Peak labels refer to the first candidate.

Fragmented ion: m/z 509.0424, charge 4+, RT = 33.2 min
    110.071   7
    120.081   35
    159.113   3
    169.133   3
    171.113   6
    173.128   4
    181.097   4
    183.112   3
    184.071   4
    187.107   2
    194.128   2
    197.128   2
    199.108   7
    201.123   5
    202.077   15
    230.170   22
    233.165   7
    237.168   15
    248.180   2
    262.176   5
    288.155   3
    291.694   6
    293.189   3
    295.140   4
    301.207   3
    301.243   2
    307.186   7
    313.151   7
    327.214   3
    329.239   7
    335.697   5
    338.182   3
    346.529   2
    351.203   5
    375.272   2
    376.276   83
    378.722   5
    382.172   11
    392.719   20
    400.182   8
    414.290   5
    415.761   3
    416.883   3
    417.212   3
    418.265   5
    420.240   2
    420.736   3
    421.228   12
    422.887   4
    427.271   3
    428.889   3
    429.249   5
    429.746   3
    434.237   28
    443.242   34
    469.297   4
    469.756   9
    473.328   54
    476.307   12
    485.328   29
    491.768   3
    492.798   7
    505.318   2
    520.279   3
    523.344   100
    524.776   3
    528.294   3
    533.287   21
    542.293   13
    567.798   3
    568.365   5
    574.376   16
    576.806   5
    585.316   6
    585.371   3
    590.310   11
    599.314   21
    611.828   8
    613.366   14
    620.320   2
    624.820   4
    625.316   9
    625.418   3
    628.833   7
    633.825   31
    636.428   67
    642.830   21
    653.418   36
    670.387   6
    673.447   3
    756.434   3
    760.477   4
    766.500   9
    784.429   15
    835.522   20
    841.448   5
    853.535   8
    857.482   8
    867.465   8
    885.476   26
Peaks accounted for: {"376.276": "y1 +K[+229.1629]", "523.344": "y2 +F", "262.176": "y2(2+)", "636.428": "y3 +L", "329.239": "b1 +[+229.1629]-V", "476.307": "b2 +F", "613.366": "b3 +H", "307.186": "b3(2+)", "670.387": "b4 +G", "335.697": "b4(2+)", "784.429": "b5 +N", "392.719": "b5(2+)", "885.476": "b6 +T", "443.242": "b6(2+)", "491.768": "b7(2+) +P", "542.293": "b8(2+) +T", "599.314": "b9(2+) +N", "642.830": "b10(2+) +S", "867.465": "b6-18", "434.237": "b6-18(2+)", "533.287": "b8-18(2+)", "590.310": "b9-18(2+)", "633.825": "b10-18(2+)", "301.243": "a1", "585.371": "a3", "756.434": "a5", "857.482": "a6", "171.113": "internal-TP-28", "173.128": "internal-SI-28", "181.097": "internal-TP-18", "183.112": "internal-SI-18", "199.108": "internal-TP", "201.123": "internal-SI", "295.140": "internal-NTP-18", "313.151": "internal-NTP", "400.182": "internal-PTNS", "110.071": "imm H", "120.081": "imm F", "230.170": "intact tag"}
Sequence: [+229.1629]-VFHGNTPTNSILFK[+229.1629]
Estimated probability: 99%
Not ruled out: none in contention
Precursor error: -5.2 ppm
Matched intensity: 62%
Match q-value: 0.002
From protein: Glucose-6-phosphate isomerase (pgi, A0AAD1DVF8)
Observed mass: 2032.140 Da
Order not fixed by the main ion series: none

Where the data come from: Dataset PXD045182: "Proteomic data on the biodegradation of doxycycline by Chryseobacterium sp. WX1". Species: Chryseobacterium sp. P567. Digestion was done with trypsin. MS/MS on Orbitrap Exploris 480, fragmentation by HCD.